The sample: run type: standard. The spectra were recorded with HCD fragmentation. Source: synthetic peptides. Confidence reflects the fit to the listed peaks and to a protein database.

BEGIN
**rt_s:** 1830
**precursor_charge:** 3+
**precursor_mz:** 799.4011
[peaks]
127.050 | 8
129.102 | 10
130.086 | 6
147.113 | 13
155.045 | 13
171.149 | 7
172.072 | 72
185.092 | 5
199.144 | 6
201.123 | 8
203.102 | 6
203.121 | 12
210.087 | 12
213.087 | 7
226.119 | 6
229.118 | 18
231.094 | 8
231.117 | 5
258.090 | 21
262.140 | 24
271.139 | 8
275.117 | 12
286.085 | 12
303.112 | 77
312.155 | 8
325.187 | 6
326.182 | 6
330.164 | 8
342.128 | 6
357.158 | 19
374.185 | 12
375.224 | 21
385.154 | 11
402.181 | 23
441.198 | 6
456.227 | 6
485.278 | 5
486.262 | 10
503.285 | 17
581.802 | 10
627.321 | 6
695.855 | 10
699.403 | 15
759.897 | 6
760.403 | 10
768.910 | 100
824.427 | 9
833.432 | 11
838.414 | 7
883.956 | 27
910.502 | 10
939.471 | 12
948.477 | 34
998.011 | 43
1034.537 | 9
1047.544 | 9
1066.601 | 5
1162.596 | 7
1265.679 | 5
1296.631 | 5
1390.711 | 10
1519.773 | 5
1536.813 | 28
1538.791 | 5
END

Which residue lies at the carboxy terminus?
It is lysine (K).

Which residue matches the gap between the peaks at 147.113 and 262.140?
A difference of 115.027 is observed; it matches aspartate (D), residue mass 115.027.

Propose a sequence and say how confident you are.
GNMVVETEPSSAQRPNPVQLDK (prob. 99%)

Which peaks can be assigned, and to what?
mz,ion
129.102,y1-H2O
130.086,y1-NH3
147.113,y1
155.045,b2-NH3
171.149,internal VV-CO
172.072,b2
185.092,internal PS
199.144,internal VV
201.123,internal VE-CO
203.121,internal MV-CO
229.118,internal VE
231.117,internal MV
262.140,y2
275.117,a3
286.085,b3-NH3
303.112,b3
312.155,internal VET-H2O
325.187,internal PVQ
330.164,internal VET
374.185,a4
375.224,y3
385.154,b4-NH3
402.181,b4
503.285,y4
627.321,internal PSSAQR
699.403,y6
760.403,y14-NH3²⁺
768.910,y14²⁺
824.427,y15-H2O²⁺
833.432,y15²⁺
883.956,y16²⁺
910.502,y8
939.471,y17-H2O²⁺
948.477,y17²⁺
998.011,y18²⁺
1047.544,y19²⁺
1066.601,y9
1536.813,y14

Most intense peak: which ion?
Identity of m/z 768.910: y14²⁺ - the last 14 residues (PSSAQRPNPVQLDK), charge 2+.

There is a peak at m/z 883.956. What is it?
The ion y16²⁺ accounts for m/z 883.956: the last 16 residues (TEPSSAQRPNPVQLDK), charge 2+.